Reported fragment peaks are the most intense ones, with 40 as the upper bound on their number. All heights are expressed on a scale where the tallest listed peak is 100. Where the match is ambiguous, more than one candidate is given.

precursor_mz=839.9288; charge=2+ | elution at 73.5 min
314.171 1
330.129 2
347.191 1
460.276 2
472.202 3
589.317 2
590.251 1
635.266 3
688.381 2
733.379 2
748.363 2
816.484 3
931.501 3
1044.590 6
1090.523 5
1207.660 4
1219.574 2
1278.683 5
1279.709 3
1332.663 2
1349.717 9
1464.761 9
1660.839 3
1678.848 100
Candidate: DVDAAFMNKVELQAK (good, 90%)
Chemical formula: C73H119N19O24S; Bond coverage: 4 of 14; Source protein: Keratin, type II cytoskeletal 2 oral (KRT76, Q01546); Neutral mass: 1677.843 Da; Residues the ladder does not order: D1-V2, F6-K15
Peak labels: 330.129 -> b3, 472.202 -> b5, 1207.660 -> y10, 1278.683 -> y11, 1349.717 -> y12, 1464.761 -> y13, 1678.848 -> prec

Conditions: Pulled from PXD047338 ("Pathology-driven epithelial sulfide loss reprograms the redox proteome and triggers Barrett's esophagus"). The sample was taken from Homo sapiens. Cleaved with trypsin. These spectra were measured on timsTOF Pro 2.